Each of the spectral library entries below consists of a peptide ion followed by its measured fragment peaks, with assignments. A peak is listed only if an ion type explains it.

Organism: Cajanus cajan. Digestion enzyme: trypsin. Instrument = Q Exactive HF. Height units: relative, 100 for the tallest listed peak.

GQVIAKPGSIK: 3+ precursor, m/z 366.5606
[700.435,39%] = y7
[629.398,19%] = y6
[501.303,100%] = y5
[483.293,15%] = y5-H2O
[407.263,6%] = y8^2+
[404.250,10%] = y4
[355.197,15%] = int. PGSI
[260.196,7%] = y2
[251.156,7%] = y5^2+
[242.114,16%] = int. PGS
[224.103,9%] = int. PGS-H2O
[213.159,8%] = int. VI
[200.139,14%] = int. AK
[186.087,37%] = b2
[185.165,26%] = int. VI-CO
[169.061,32%] = b2-NH3
[158.092,6%] = a2
[155.082,5%] = int. PG
[147.113,19%] = y1
[130.086,17%] = y1-NH3
Reliability: 0.99